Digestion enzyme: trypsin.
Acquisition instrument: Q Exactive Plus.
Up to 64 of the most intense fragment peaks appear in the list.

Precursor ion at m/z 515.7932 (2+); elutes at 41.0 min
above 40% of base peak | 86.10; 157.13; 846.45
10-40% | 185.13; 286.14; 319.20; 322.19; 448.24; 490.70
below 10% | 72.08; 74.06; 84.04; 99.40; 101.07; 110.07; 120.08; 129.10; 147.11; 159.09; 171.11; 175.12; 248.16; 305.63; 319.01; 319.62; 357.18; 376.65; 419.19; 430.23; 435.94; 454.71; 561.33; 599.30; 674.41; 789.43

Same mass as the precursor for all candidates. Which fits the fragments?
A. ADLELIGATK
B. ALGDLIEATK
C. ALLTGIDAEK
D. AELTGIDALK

Answer: B (ALGDLIEATK).

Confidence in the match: firm, 99%
Peak assignments:
  157.13 a2
  86.10 immonium L/I
  846.45 y8
  185.13 b2
  319.20 y3
  448.24 y4
  286.14 int LGD
  248.16 y2
  674.41 y6
  789.43 y7
  561.33 y5
  357.18 b4
  84.04 immonium E-H2O
  74.06 immonium T
  147.11 y1
  430.23 y4-H2O
  129.10 y1-H2O
  171.11 int LG